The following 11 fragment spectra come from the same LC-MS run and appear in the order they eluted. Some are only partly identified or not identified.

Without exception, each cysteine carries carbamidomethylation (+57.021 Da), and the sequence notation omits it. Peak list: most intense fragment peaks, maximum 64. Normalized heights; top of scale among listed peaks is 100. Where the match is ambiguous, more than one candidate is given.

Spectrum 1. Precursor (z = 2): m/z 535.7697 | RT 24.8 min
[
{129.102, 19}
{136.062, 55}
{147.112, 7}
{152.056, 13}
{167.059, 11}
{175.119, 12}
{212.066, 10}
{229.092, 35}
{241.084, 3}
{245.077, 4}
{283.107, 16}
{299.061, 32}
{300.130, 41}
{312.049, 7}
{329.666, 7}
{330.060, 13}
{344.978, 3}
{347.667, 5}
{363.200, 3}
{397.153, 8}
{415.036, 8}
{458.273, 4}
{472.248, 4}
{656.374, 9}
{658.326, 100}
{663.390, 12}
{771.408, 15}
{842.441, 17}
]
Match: NNALPSNNAR
Reliability: 90%
Fragment annotation:
175.119	y1
212.066	b2-NH3
229.092	b2
300.130	b3
329.666	y6²⁺
658.326	y6
771.408	y7
842.441	y8

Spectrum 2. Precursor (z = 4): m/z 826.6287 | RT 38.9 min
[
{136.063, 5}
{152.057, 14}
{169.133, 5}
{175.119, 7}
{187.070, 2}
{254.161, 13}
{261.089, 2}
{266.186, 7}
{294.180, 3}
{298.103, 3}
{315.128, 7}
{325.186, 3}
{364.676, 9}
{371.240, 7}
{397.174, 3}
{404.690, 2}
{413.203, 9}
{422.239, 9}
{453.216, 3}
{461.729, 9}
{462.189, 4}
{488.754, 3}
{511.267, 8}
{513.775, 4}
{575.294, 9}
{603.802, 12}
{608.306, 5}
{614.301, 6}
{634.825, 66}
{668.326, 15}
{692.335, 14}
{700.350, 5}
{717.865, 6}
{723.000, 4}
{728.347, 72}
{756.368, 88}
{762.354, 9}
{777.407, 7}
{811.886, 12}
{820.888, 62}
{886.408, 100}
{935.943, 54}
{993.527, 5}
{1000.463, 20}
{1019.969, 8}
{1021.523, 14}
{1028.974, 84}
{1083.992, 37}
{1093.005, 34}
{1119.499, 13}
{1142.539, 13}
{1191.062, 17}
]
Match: RPQYS[Phospho]NPPVQGEVMEGADNQGAGEQGRPVR
Reliability: 99%
Fragment annotation:
175.119	y1
187.070	internal-GE
254.161	b2
261.089	internal-ME
294.180	internal-PPV
315.128	internal-QGE
325.186	internal-PVQ
364.676	b6-H3PO4²⁺
371.240	y3
413.203	b7-H3PO4²⁺
422.239	internal-PPVQ
461.729	b8-H3PO4²⁺
462.189	b7²⁺
511.267	b9-H3PO4²⁺
513.775	y10²⁺
575.294	b10-H3PO4²⁺
603.802	b11-H3PO4²⁺
608.306	internal-PPVQGE
614.301	b5-H3PO4
634.825	y12²⁺
668.326	b12-H3PO4²⁺
692.335	y13²⁺
717.865	b13-H3PO4²⁺
728.347	b6-H3PO4
756.368	y15²⁺
811.886	y16-H2O²⁺
820.888	y16²⁺
886.408	y17²⁺
935.943	y18²⁺
1000.463	y19²⁺
1019.969	y20-H2O²⁺
1021.523	b9-H3PO4
1028.974	y20²⁺
1083.992	y21-H2O²⁺
1093.005	y21²⁺
1119.499	b9
1142.539	y22²⁺
1191.062	y23²⁺

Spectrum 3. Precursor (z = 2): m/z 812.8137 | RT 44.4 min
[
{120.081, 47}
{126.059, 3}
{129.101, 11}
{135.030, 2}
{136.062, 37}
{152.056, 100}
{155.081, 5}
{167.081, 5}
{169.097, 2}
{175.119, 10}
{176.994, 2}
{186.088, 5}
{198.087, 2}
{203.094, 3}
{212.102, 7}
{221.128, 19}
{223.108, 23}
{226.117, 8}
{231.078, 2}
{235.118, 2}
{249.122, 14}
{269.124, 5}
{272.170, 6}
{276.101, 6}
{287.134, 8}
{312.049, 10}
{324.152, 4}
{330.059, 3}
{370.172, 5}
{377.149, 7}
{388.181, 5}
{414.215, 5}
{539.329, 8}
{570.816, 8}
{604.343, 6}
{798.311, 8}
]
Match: AGM[Oxidation]TSS[Phospho]PDATTGQTFG
Reliability: 50%
Not ruled out: AGM[Oxidation]TSSPDAT[Phospho]TGQTFG (prob. 15%); AGM[Oxidation]TSSPDATT[Phospho]GQTFG (prob. 10%); AGM[Oxidation]TS[Phospho]SPDATTGQTFG (prob. 10%)
The fragments leave the site open.
Fragment annotation, taking the likeliest candidate:
120.081	F immonium
212.102	b3-CH4SO
223.108	y2
269.124	internal-TGQ-H2O
276.101	b3
287.134	internal-TGQ
324.152	y3
377.149	b4
388.181	internal-TTGQ

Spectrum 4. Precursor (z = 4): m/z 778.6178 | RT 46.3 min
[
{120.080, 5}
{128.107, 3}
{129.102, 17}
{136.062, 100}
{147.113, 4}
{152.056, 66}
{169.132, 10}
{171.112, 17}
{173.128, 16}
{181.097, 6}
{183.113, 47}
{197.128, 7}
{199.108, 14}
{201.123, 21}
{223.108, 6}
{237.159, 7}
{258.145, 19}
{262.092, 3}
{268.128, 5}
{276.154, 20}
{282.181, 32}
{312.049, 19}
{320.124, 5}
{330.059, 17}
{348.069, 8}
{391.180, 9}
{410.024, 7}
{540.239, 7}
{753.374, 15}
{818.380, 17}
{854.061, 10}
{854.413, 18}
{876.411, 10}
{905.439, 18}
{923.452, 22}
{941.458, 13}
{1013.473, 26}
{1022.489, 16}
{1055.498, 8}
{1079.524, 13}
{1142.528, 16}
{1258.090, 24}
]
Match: VTVPTSGNTIES[Phospho]PLHENISNSTSFKDEK
Reliability: 80%
Fragment annotation:
120.080	F immonium
129.102	y1-H2O
147.113	y1
169.132	internal-VP-CO
171.112	internal-PT-CO
173.128	a2
181.097	internal-PT-H2O
183.113	b2-H2O
197.128	internal-VP
199.108	internal-PT
201.123	b2
258.145	y2-H2O
276.154	y2
282.181	b3-H2O
391.180	y3
753.374	y6
818.380	y14²⁺
854.413	y7
923.452	y16²⁺
941.458	y8
1022.489	y18-H3PO4²⁺
1055.498	y9
1142.528	y10

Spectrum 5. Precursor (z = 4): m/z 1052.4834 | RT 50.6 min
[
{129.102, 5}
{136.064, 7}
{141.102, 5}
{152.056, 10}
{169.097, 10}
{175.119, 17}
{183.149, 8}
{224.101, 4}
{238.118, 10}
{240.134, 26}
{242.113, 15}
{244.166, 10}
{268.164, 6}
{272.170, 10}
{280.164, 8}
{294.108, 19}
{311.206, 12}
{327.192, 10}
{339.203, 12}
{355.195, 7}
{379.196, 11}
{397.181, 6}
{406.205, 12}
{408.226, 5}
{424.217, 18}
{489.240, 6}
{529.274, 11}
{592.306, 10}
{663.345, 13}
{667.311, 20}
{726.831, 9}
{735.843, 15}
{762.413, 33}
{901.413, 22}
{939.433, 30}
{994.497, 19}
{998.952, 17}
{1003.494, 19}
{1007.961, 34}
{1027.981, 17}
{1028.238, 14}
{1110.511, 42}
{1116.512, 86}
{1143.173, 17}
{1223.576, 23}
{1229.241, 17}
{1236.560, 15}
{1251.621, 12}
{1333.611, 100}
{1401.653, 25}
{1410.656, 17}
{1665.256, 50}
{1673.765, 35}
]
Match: SGPLS[Phospho]PAAVPGNQMPPRPPSGQSDSIMHPSMNQSSIAQDR
Reliability: 65%
Not ruled out: SGPLSPAAVPGNQMPPRPPS[Phospho]GQSDSIMHPSMNQSSIAQDR (prob. 10%); SGPLSPAAVPGNQMPPRPPSGQS[Phospho]DSIMHPSMNQSSIAQDR (prob. 10%)
The fragments leave the site open.
Fragment annotation, taking the likeliest candidate:
141.102	internal-PA-CO
169.097	internal-PA
175.119	y1
224.101	b3-H2O
240.134	internal-PAA
242.113	b3
268.164	internal-GPL
339.203	internal-PAAV
355.195	b4
397.181	internal-PGNQ
424.217	b5-H3PO4
489.240	y4
592.306	b7-H3PO4
663.345	b8-H3PO4
667.311	y12²⁺
726.831	y13-H2O²⁺
735.843	y13²⁺
762.413	b9-H3PO4
901.413	y16²⁺
939.433	b10-H2O
1027.981	p-H3PO4⁴⁺
1028.238	p-H3PO4⁴⁺ isotope
1116.512	y31³⁺
1229.241	y35³⁺
1236.560	y11
1333.611	y12
1401.653	y26-H2O²⁺
1410.656	y26²⁺
1665.256	y31-H2O²⁺

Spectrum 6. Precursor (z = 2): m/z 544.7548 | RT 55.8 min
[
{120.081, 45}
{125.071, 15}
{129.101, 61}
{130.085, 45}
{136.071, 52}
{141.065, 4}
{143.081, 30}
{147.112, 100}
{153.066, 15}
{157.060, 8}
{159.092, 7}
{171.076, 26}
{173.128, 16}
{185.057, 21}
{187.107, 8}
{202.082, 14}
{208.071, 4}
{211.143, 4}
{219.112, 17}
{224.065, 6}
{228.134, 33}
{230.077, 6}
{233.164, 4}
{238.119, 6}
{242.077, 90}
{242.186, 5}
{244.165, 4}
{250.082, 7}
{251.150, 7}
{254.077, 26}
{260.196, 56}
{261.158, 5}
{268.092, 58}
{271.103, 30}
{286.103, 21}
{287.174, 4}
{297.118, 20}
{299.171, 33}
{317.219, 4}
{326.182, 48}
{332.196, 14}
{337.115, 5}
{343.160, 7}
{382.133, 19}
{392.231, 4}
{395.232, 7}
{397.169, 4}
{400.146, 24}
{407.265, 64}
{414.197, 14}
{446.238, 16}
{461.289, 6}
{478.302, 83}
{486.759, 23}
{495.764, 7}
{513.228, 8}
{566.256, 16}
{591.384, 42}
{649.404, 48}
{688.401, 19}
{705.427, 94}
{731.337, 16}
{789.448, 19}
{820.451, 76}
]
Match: S[Phospho]TDNLAFLK
Reliability: 75%
Not ruled out: ST[Phospho]DNLAFLK (prob. 20%)
The fragments leave the site open.
Fragment annotation, taking the likeliest candidate:
120.081	F immonium
129.101	y1-H2O
130.085	y1-NH3
147.112	y1
171.076	b2-H3PO4
202.082	internal-DN-CO
219.112	internal-AF
228.134	internal-NL
230.077	internal-DN
233.164	internal-FL-CO
242.186	y2-H2O
260.196	y2
261.158	internal-FL
286.103	b3-H3PO4
299.171	internal-NLA
332.196	internal-LAF
343.160	internal-DNL
400.146	b4-H3PO4
407.265	y3
414.197	internal-DNLA
446.238	internal-NLAF
478.302	y4
495.764	p-H3PO4²⁺
513.228	b5-H3PO4
591.384	y5
688.401	y6-NH3
705.427	y6
731.337	b7-H3PO4
820.451	y7

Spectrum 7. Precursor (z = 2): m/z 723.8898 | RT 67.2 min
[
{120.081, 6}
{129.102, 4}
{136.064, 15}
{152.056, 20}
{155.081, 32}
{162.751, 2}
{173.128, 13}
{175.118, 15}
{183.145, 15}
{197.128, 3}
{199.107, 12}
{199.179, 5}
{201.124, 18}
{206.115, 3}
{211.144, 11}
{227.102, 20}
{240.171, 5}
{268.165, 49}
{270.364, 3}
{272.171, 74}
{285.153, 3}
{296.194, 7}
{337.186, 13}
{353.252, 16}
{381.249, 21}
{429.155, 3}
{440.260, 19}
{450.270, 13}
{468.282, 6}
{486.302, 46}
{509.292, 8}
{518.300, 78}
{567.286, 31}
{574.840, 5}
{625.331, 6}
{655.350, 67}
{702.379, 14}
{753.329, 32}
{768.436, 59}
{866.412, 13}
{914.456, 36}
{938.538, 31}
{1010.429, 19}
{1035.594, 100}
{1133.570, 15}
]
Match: LSLPGLLSQVS[Phospho]PR
Reliability: 98%
Fragment annotation:
155.081	internal-PG
173.128	a2
175.118	y1
201.124	b2
211.144	internal-LP
268.165	internal-LPG
272.171	y2
296.194	b3-H2O
381.249	internal-LPGL
440.260	y4-H3PO4
450.270	b5-H2O
468.282	b5
518.300	y10-H3PO4²⁺
567.286	y10²⁺
574.840	y11-H3PO4²⁺
655.350	y6-H3PO4
753.329	y6
768.436	y7-H3PO4
866.412	y7
938.538	y9-H3PO4
1035.594	y10-H3PO4
1133.570	y10

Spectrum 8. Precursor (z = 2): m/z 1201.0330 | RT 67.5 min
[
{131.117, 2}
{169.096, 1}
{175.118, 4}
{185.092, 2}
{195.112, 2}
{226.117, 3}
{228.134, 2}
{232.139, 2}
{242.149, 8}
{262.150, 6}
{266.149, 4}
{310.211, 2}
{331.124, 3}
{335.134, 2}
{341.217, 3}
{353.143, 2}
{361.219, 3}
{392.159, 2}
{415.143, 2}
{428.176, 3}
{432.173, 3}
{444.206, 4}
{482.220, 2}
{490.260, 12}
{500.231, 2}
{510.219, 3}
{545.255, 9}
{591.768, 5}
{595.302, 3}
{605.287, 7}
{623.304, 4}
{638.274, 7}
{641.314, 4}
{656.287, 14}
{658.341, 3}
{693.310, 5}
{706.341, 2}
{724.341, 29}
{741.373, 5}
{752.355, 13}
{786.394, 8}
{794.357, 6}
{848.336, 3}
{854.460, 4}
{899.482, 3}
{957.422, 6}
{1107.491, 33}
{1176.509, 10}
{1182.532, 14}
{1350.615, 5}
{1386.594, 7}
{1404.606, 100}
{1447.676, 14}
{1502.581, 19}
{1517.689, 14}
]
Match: LQTTDNLLPMS[Phospho]PEEFDEVSR
Reliability: 99%
Fragment annotation:
175.118	y1
228.134	internal-NL
242.149	b2
262.150	y2
331.124	internal-TDN
341.217	internal-NLL
361.219	y3
432.173	internal-TTDN
444.206	internal-TDNL
490.260	y4
605.287	y5
656.287	b6-NH3
752.355	y6
786.394	b7
899.482	b8
1107.491	y9
1176.509	y10-H3PO4
1404.606	y12-H3PO4
1502.581	y12
1517.689	y13-H3PO4

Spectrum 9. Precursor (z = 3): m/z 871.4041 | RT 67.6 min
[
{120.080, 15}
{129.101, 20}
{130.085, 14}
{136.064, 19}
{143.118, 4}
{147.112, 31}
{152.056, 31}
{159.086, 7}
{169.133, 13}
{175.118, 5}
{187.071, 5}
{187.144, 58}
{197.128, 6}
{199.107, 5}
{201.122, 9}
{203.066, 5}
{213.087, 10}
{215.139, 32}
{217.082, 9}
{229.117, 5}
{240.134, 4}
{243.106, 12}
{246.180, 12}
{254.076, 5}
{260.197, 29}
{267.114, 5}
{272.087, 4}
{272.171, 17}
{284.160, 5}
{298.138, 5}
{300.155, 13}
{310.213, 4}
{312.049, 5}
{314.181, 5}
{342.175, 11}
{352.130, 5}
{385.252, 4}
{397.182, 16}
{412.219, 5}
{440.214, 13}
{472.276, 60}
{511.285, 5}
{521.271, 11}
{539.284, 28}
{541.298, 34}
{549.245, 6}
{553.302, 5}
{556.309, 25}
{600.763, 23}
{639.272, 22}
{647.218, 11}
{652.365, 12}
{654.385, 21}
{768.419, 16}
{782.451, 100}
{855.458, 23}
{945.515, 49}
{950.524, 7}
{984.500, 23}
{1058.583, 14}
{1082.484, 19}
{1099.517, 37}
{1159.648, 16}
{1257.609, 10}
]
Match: TLAGNVIADLSDSSADSENLS[Phospho]PDIK
Reliability: 99%
Fragment annotation:
129.101	y1-H2O
130.085	y1-NH3
147.112	y1
187.071	internal-AD
187.144	a2
197.128	b2-H2O
201.122	internal-LS
203.066	internal-SD
213.087	internal-PD
215.139	b2
217.082	internal-SE
229.117	internal-DL
260.197	y2
300.155	internal-IAD
342.175	internal-AGNV
440.214	b5-NH3
472.276	y4
539.284	b6-NH3
541.298	y5-H3PO4
556.309	b6
639.272	y5
652.365	b7-NH3
654.385	y6-H3PO4
768.419	y7-H3PO4
855.458	b9
950.524	b10-H2O
984.500	y9-H3PO4
1082.484	y9
1099.517	y10-H3PO4

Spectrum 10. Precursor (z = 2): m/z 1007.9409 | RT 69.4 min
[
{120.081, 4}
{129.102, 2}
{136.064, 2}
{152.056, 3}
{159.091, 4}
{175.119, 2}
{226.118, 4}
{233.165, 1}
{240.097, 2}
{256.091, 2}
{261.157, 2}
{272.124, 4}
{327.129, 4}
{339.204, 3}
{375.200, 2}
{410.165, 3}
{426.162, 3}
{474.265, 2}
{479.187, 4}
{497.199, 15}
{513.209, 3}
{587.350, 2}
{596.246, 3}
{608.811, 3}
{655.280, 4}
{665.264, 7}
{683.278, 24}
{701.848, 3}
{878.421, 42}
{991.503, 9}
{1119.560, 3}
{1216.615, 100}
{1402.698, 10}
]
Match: S[Phospho]TSEGAWPQLPSGLSMMR
Reliability: 45%
Not ruled out: STS[Phospho]EGAWPQLPSGLSMMR (prob. 30%); ST[Phospho]SEGAWPQLPSGLSMMR (prob. 15%)
The fragments leave the site open.
Fragment annotation, taking the likeliest candidate:
159.091	W immonium
175.119	y1
226.118	internal-PQ
339.204	internal-PQL
608.811	y11²⁺
701.848	y12²⁺
878.421	y8
991.503	y9
1119.560	y10
1216.615	y11
1402.698	y12

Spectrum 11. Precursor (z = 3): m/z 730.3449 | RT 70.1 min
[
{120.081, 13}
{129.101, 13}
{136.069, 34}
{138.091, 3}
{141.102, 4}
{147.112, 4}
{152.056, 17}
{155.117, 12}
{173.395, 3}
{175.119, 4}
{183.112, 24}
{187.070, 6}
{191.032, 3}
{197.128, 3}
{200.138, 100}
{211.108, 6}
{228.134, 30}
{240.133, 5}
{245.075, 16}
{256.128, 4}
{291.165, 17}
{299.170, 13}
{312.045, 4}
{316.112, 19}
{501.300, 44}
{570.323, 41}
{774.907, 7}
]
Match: NLADEIESYMNLKS[Phospho]PLGSK
Reliability: 85%
Fragment annotation:
129.101	y1-H2O
147.112	y1
187.070	internal-AD
200.138	a2
211.108	b2-NH3
228.134	b2
245.075	internal-DE
291.165	y3
299.170	b3
316.112	internal-ADE
501.300	y5
570.323	y6-H3PO4
774.907	y14-H3PO4²⁺

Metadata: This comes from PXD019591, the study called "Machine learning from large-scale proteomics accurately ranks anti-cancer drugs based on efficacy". organism=Homo sapiens. Proteins were cut into peptides with trypsin. Analysis was carried out on Q Exactive Plus.